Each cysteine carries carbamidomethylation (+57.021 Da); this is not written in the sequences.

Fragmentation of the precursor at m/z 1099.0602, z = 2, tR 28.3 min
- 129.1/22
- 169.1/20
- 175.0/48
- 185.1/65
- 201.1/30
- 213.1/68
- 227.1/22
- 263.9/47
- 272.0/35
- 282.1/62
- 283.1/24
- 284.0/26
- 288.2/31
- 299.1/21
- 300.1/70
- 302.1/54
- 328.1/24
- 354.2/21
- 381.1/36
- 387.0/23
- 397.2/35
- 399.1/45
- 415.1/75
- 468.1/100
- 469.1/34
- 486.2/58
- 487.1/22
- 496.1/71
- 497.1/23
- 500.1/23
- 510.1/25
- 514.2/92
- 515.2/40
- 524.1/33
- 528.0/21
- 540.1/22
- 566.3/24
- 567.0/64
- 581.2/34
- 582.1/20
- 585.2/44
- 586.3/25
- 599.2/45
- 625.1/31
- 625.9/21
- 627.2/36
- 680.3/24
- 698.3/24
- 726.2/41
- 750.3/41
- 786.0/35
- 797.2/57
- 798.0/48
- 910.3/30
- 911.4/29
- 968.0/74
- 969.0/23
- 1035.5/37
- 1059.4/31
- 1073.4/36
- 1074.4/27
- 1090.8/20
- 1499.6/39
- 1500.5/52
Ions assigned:
175.0  y1
524.1  y4
625.1  y5
726.2  y6
797.2  y7
910.3  y8
1073.4  y9
1499.6  y13
750.3  y13(2+)
786.0  y14(2+)
213.1  b2
300.1  b3
399.1  b4
514.2  b5
627.2  b6
698.3  b7
282.1  b3-H2O
381.1  b4-H2O
496.1  b5-H2O
680.3  b7-H2O
185.1  a2
272.0  a3
486.2  a5
497.1  b5-H2O+i
515.2  b5+i
1074.4  y9+i
Proposed peptide: VISVDIAPNSQYIATTSFDR
Confidence: almost certain, 99%
Mods: none
Elemental formula: C97H153N25O33
Calculated mass: 2196.1063 Da
Intensity explained: 47%
Cleavages seen: 13 of 19
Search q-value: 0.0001
Measured neutral mass: 2196.106 Da
Order not fixed by the main ion series: V1-I2, P8-Q11, S17-D19

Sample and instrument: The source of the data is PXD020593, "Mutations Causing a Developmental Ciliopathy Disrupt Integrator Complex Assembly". Organisms in this study: Drosophila melanogaster and Homo sapiens. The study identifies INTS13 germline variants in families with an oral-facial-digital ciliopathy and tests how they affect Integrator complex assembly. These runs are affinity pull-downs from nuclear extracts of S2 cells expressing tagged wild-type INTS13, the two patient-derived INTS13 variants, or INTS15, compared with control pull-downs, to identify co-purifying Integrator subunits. Sample conditions: strain: S2. The protease used was trypsin. Analysis was carried out on Orbitrap Fusion. The fragment scans are low resolution (about ±0.5 m/z).